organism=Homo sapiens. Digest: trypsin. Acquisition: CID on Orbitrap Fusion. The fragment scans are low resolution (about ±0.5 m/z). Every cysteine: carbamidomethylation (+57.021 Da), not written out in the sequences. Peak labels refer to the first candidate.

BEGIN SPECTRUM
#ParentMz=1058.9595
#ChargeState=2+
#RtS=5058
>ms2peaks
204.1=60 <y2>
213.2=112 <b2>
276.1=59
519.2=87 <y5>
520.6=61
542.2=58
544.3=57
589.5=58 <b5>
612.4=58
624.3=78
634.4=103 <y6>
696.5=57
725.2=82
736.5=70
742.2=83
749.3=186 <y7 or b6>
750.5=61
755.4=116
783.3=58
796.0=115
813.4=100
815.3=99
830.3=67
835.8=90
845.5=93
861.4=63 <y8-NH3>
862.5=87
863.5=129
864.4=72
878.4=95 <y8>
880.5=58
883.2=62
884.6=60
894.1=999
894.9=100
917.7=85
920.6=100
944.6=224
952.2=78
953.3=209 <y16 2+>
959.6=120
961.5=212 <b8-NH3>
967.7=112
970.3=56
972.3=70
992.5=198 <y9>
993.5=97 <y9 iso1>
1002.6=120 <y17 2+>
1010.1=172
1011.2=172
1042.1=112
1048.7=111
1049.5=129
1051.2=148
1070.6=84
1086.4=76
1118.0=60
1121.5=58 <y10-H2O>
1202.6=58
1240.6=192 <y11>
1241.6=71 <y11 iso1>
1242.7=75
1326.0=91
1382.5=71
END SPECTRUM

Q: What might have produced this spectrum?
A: LVFDNCQTFNEDDSEVGK
Chance of being right: 99%

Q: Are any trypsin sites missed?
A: No site was missed.

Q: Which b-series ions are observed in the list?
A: b2 and b5.